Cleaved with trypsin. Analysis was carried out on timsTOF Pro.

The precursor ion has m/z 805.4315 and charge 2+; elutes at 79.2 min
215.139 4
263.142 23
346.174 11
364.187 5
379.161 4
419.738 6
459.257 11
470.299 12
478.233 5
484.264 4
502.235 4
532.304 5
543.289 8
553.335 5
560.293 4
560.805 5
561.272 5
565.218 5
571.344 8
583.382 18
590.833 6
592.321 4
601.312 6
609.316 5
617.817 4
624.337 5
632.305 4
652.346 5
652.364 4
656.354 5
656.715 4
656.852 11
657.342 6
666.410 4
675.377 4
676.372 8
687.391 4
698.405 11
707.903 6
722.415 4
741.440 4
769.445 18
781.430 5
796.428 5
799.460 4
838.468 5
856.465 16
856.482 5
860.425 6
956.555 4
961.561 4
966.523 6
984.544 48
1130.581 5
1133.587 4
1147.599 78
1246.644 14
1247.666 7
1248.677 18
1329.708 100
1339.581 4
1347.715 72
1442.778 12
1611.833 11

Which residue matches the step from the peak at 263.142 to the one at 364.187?
The match is threonine (T): gap 101.045, residue mass 101.048.

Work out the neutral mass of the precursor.
A neutral mass of 1608.848 Da follows from (m/z − 1.00728) × 2.

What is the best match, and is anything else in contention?
KIDLLDASQYVTIM (99%)

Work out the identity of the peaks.
- 1329.708: b12-H2O
- 1147.599: b10
- 1347.715: b12
- 984.544: b9
- 263.142: y2
- 583.382: b5
- 769.445: b7
- 1246.644: b11
- 470.299: b4
- 1442.778: b13-H2O
- 698.405: b6
- 346.174: y3-H2O
- 419.738: b8-H2O++
- 966.523: b9-H2O
- 364.187: y3
- 478.233: int SQYV
- 796.428: parent-H2O++
- 838.468: b8-H2O
- 856.482: b8
- 1130.581: b10-NH3
- 379.161: int SQY
- 215.139: int TI
- 484.264: b9-NH3++